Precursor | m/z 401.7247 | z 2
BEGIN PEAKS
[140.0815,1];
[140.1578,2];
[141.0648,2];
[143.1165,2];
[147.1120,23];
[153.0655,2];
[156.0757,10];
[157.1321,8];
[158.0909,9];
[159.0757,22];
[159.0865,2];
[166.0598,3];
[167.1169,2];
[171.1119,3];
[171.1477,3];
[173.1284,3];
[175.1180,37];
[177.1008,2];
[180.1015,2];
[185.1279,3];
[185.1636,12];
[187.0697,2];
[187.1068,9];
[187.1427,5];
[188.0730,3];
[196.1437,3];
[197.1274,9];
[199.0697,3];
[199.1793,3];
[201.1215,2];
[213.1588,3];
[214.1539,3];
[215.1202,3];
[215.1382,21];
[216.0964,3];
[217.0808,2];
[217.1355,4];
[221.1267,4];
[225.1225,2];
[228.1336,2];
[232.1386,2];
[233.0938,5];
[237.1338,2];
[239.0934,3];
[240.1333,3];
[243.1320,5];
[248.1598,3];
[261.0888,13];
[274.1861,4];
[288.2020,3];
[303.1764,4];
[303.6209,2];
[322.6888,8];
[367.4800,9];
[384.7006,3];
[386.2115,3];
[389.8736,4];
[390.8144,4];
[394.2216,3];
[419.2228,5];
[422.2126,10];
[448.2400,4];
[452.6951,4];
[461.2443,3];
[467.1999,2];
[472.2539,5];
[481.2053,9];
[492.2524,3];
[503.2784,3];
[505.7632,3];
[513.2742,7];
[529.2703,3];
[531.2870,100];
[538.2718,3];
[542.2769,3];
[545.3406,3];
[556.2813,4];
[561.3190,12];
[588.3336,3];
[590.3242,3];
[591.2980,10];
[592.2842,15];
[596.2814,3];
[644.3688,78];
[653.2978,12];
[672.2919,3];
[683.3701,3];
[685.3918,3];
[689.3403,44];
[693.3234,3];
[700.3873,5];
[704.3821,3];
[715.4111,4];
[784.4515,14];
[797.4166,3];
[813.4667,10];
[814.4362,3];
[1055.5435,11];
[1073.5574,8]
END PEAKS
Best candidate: SALEVQR
Estimated confidence: toss-up, 50%
Alternatives: SAIQDIR, long shot, 5%
Different peptides fit this precursor.
Precursor neutral mass: 801.435 Da
Annotated peaks for the first candidate: 531.29 [y4]; 644.37 [y5]; 175.12 [y1]; 159.08 [b2]; 158.09 [y1-17]; 322.69 [y5(2+)]; 513.27 [y4-18]; 715.41 [y6]; 303.18 [y2]; 141.06 [b2-18]

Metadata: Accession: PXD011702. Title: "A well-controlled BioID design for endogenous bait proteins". Species sampled: Homo sapiens. Recorded for this sample: strain: HCT116; material: cells; treatment: doxorubicin and biotin; dose: doxorubicin 1 µM; biotin 50 µM; time: 24 h; medium: McCoy's 5A with dialyzed FBS; extract: streptavidin enrichment of biotinylated proteins. The digesting enzyme was trypsin. The experiment used Q Exactive as its mass spectrometer. Fragment peaks have been charge-reduced to 1+ wherever their charge could be determined.